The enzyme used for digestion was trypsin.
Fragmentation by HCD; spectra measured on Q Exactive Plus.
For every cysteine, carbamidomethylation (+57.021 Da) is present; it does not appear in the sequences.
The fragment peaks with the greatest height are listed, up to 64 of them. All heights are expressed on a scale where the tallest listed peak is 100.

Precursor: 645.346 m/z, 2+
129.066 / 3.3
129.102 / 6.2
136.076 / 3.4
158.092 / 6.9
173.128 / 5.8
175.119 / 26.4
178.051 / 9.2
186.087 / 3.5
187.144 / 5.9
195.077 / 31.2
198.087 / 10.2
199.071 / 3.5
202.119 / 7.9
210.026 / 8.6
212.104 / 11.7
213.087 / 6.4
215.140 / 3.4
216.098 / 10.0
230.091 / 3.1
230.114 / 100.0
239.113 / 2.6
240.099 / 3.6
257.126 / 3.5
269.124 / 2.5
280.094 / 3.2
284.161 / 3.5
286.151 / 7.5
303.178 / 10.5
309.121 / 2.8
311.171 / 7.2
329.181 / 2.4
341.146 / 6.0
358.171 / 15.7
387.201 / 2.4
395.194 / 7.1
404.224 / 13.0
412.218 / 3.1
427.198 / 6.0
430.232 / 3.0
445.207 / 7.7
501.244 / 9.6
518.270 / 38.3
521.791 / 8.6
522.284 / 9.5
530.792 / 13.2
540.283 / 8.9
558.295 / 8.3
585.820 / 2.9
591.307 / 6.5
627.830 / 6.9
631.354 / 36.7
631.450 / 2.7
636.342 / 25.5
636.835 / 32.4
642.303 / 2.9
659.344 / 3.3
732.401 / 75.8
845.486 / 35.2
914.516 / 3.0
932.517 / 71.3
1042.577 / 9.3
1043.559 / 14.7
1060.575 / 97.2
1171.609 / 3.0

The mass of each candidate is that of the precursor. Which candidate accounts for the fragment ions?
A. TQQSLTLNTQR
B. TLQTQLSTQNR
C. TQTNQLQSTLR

Answer: A, TQQSLTLNTQR. Tally of matched b and y ions: 15 for A, 3 for B and 6 for C.

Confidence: 99%
Assigned peaks: 175.119 = y1 | 303.178 = y2 | 404.224 = y3 | 518.270 = y4 | 631.354 = y5 | 732.401 = y6 | 845.486 = y7 | 932.517 = y8 | 1060.575 = y9 | 530.792 = y9²⁺ | 230.114 = b2 | 358.171 = b3 | 445.207 = b4 | 558.295 = b5 | 659.344 = b6 | 158.092 = y1-NH3 | 286.151 = y2-NH3 | 387.201 = y3-NH3 | 501.244 = y4-NH3 | 1043.559 = y9-NH3 | 521.791 = y9-H2O²⁺ | 522.284 = y9-NH3²⁺ | 1171.609 = y10-NH3 | 585.820 = y10-H2O²⁺ | 212.104 = b2-H2O | 213.087 = b2-NH3 | 341.146 = b3-NH3 | 427.198 = b4-H2O | 540.283 = b5-H2O | 202.119 = a2 | 636.342 = precursor-H2O²⁺ | 636.835 = precursor-NH3²⁺ | 187.144 = internal-LT-CO | 198.087 = internal-QS-H2O | 215.140 = internal-LT | 216.098 = internal-QS | 257.126 = internal-QQ | 311.171 = internal-QSL-H2O | 329.181 = internal-QSL | 430.232 = internal-QSLT